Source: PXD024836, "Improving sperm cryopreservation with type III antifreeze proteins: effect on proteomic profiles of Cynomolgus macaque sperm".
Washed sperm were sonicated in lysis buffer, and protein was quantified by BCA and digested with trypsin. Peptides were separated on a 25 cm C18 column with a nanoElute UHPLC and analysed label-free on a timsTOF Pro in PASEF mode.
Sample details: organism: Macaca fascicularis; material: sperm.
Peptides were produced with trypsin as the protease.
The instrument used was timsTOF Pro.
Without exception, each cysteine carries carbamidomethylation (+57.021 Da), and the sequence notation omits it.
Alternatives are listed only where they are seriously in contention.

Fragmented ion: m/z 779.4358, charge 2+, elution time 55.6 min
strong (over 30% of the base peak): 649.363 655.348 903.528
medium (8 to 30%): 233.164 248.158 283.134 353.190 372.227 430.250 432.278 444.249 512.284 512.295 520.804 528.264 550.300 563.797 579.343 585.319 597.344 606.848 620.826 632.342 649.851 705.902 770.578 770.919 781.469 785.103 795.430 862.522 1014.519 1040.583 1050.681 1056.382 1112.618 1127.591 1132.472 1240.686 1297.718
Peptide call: FISVAHPNLFIATK
Chance of being right: 0.99
Molecular formula: C75H116N18O18 | Mass error: -9.3 ppm | Neutral mass: 1556.857 Da | Stretches of unproven order: S3-A5, P7-L9, I11-A12, T13-K14
Fragment matches: a2+ 233.16, y2+ 248.16, y4+ 432.28, y9-NH3++ 512.28, y9++ 520.80, b10++ 563.80, y5+ 579.34, y11-NH3++ 597.34, y12++ 649.36, b6+ 655.35, y13++ 705.90, prec-NH3++ 770.92, y8+ 903.53, y9+ 1040.58, y12+ 1297.72